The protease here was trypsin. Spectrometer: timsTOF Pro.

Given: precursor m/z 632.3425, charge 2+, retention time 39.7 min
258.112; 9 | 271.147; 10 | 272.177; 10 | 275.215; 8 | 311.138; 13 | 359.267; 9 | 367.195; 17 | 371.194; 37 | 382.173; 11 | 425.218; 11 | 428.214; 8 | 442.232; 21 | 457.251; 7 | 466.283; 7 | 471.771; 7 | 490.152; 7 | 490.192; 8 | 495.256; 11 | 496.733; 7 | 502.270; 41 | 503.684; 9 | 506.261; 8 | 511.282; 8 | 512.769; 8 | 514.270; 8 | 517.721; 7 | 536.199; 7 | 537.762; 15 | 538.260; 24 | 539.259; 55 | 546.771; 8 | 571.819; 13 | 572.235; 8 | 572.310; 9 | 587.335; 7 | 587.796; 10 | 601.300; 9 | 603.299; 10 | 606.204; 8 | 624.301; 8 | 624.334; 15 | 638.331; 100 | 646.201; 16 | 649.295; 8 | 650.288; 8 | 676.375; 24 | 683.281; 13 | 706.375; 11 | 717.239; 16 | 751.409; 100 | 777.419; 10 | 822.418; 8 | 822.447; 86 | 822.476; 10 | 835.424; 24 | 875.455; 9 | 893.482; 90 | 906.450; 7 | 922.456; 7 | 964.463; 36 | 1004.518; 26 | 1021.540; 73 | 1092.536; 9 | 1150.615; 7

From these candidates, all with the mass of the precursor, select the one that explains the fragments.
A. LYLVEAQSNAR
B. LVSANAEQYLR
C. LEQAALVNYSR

Option: C; peptide: LEQAALVNYSR. The counts of b and y ions that match are 0 for A, 0 for B and 10 for C.

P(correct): 99%
Assigned peaks: 258.112 = internal EQ, 371.194 = b3+, 425.218 = y3+, 442.232 = b4+, 495.256 = b5-H2O+, 502.270 = y9-H2O++, 511.282 = y9++, 539.259 = y4+, 638.331 = y5+, 751.409 = y6+, 822.447 = y7+, 893.482 = y8+, 1004.518 = y9-NH3+, 1021.540 = y9+